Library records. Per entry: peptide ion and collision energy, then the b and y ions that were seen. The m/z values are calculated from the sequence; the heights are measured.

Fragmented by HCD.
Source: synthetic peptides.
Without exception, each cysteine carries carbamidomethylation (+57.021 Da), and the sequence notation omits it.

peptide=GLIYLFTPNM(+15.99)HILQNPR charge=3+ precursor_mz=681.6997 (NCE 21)
mz: 171.113, int: 5 "b2" | mz: 284.197, int: 20 "b3" | mz: 447.260, int: 14 "b4" | mz: 560.344, int: 14 "b5" | mz: 618.319, int: 31 "y10(2+)" | mz: 627.357, int: 2 "y5" | mz: 668.843, int: 32 "y11(2+)" | mz: 707.413, int: 4 "b6" | mz: 742.377, int: 100 "y12(2+)" | mz: 798.919, int: 57 "y13(2+)" |
mz: 808.460, int: 3 "b7" | mz: 880.451, int: 74 "y14(2+)" | mz: 936.993, int: 8 "y15(2+)"

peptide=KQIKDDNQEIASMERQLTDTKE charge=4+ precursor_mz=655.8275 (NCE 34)
mz: 148.060, int: 50 "y1" | mz: 257.161, int: 15 "b2" | mz: 276.155, int: 70 "y2" | mz: 364.701, int: 15 "b6(2+)" | mz: 370.245, int: 65 "b3" | mz: 377.203, int: 100 "y3" | mz: 421.722, int: 30 "b7(2+)" | mz: 485.751, int: 15 "b8(2+)" | mz: 492.230, int: 10 "y4" | mz: 498.340, int: 5 "b4" |
mz: 550.273, int: 40 "b9(2+)" | mz: 593.278, int: 10 "y5" | mz: 606.815, int: 10 "b10(2+)" | mz: 625.806, int: 5 "y10(2+)" | mz: 669.322, int: 30 "y11(2+)" | mz: 704.840, int: 65 "y12(2+)" | mz: 706.362, int: 10 "y6" | mz: 728.394, int: 15 "b6" | mz: 761.383, int: 40 "y13(2+)" | mz: 825.904, int: 20 "y14(2+)" |
mz: 842.437, int: 10 "b7" | mz: 1099.538, int: 5 "b9" | mz: 1122.550, int: 5 "b19(2+)"

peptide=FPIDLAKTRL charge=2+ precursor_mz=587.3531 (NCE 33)
mz: 132.102, int: 6 "y1" | mz: 245.128, int: 26 "b2" | mz: 288.203, int: 1 "y2" | mz: 294.695, int: 1 "y5(2+)" | mz: 351.237, int: 2 "y6(2+)" | mz: 358.213, int: 4 "b3" | mz: 389.251, int: 9 "y3" | mz: 408.751, int: 13 "y7(2+)" | mz: 465.293, int: 12 "y8(2+)" | mz: 473.239, int: 11 "b4" |
mz: 513.819, int: 100 "y9(2+)" | mz: 517.346, int: 15 "y4" | mz: 521.806, int: 3 "b9(2+)" | mz: 586.324, int: 3 "b5" | mz: 588.383, int: 37 "y5" | mz: 701.467, int: 36 "y6" | mz: 816.494, int: 88 "y7" | mz: 929.578, int: 63 "y8" | mz: 1026.631, int: 14 "y9"

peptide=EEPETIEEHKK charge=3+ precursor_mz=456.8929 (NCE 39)
mz: 147.113, int: 76 "y1" | mz: 259.092, int: 33 "b2" | mz: 275.208, int: 57 "y2" | mz: 392.222, int: 11 "y6(2+)" | mz: 412.267, int: 91 "y3" | mz: 442.745, int: 10 "y7(2+)" | mz: 541.309, int: 38 "y4" | mz: 555.793, int: 6 "y9(2+)" | mz: 670.352, int: 100 "y5" | mz: 783.436, int: 39 "y6" |
mz: 884.484, int: 70 "y7" | mz: 1013.526, int: 44 "y8"

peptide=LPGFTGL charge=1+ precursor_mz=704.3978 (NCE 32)
mz: 132.102, int: 2 "y1" | mz: 189.123, int: 4 "y2" | mz: 211.144, int: 26 "b2" | mz: 268.166, int: 25 "b3" | mz: 290.171, int: 13 "y3" | mz: 415.234, int: 23 "b4" | mz: 437.239, int: 6 "y4" | mz: 494.261, int: 4 "y5" | mz: 516.282, int: 13 "b5" | mz: 573.303, int: 22 "b6" |
mz: 591.314, int: 100 "y6"

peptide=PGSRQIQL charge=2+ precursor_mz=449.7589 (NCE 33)
mz: 132.102, int: 26 "y1" | mz: 155.081, int: 13 "b2" | mz: 242.114, int: 3 "b3" | mz: 260.160, int: 8 "y2" | mz: 263.640, int: 40 "b5(2+)" | mz: 320.182, int: 41 "b6(2+)" | mz: 384.212, int: 48 "b7(2+)" | mz: 398.215, int: 16 "b4" | mz: 401.233, int: 2 "y7(2+)" | mz: 526.273, int: 58 "b5" |
mz: 639.357, int: 92 "b6" | mz: 657.404, int: 5 "y5" | mz: 744.436, int: 21 "y6" | mz: 767.416, int: 34 "b7" | mz: 801.458, int: 100 "y7"

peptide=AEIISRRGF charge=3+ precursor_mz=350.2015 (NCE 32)
mz: 166.086, int: 4 "y1" | mz: 201.087, int: 17 "b2" | mz: 223.108, int: 2 "y2" | mz: 268.159, int: 2 "y4(2+)" | mz: 311.675, int: 11 "y5(2+)" | mz: 368.217, int: 33 "y6(2+)" | mz: 379.209, int: 7 "y3" | mz: 424.759, int: 100 "y7(2+)" | mz: 489.280, int: 57 "y8(2+)" | mz: 622.342, int: 6 "y5" |
mz: 735.426, int: 4 "y6"

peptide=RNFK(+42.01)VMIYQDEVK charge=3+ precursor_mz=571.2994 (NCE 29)
mz: 147.113, int: 9 "y1" | mz: 246.181, int: 8 "y2" | mz: 294.666, int: 45 "b4(2+)" | mz: 344.200, int: 23 "b5(2+)" | mz: 375.224, int: 5 "y3" | mz: 391.190, int: 11 "y6(2+)" | mz: 409.721, int: 6 "b6(2+)" | mz: 418.220, int: 3 "b3" | mz: 490.251, int: 13 "y4" | mz: 513.252, int: 3 "y8(2+)" |
mz: 588.325, int: 46 "b4" | mz: 618.309, int: 22 "y5" | mz: 687.394, int: 100 "b5" | mz: 781.373, int: 100 "y6" | mz: 818.434, int: 65 "b6" | mz: 894.457, int: 55 "y7" | mz: 931.518, int: 18 "b7" | mz: 1025.497, int: 35 "y8" | mz: 1124.566, int: 8 "y9"

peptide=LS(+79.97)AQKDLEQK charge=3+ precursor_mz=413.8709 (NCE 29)
mz: 147.113, int: 69 "y1" | mz: 259.153, int: 9 "y4(2+)" | mz: 275.171, int: 54 "y2" | mz: 281.090, int: 7 "b2" | mz: 380.714, int: 18 "y6(2+)" | mz: 404.214, int: 29 "y3" | mz: 444.743, int: 14 "y7(2+)" | mz: 480.261, int: 20 "y8(2+)" | mz: 517.298, int: 55 "y4" | mz: 563.761, int: 11 "y9(2+)" |
mz: 632.325, int: 98 "y5" | mz: 760.420, int: 100 "y6" | mz: 888.479, int: 10 "y7"

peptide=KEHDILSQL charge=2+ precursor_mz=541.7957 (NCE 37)
mz: 132.102, int: 32 "y1" | mz: 255.619, int: 11 "b4(2+)" | mz: 258.145, int: 11 "b2" | mz: 260.160, int: 10 "y2" | mz: 312.161, int: 33 "b5(2+)" | mz: 347.193, int: 6 "y3" | mz: 368.703, int: 20 "b6(2+)" | mz: 395.204, int: 14 "b3" | mz: 412.219, int: 13 "b7(2+)" | mz: 476.248, int: 2 "b8(2+)" |
mz: 510.231, int: 67 "b4" | mz: 623.315, int: 100 "b5" | mz: 736.399, int: 42 "b6" | mz: 823.431, int: 20 "b7" | mz: 951.489, int: 7 "b8"

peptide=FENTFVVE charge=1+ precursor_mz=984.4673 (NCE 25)
mz: 247.129, int: 5 "y2" | mz: 277.118, int: 14 "b2" | mz: 391.161, int: 33 "b3" | mz: 492.209, int: 46 "b4" | mz: 493.266, int: 10 "y4" | mz: 639.277, int: 56 "b5" | mz: 708.356, int: 10 "y6" | mz: 738.346, int: 74 "b6" | mz: 837.414, int: 100 "b7"

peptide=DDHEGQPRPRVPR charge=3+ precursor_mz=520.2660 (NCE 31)
mz: 175.119, int: 9 "y1" | mz: 312.701, int: 9 "y5(2+)" | mz: 368.120, int: 35 "b3" | mz: 439.278, int: 22 "y7(2+)" | mz: 497.163, int: 22 "b4" | mz: 531.818, int: 100 "y9(2+)" | mz: 594.779, int: 4 "b10(2+)" | mz: 596.339, int: 78 "y10(2+)" | mz: 664.868, int: 17 "y11(2+)" | mz: 692.839, int: 4 "b12(2+)"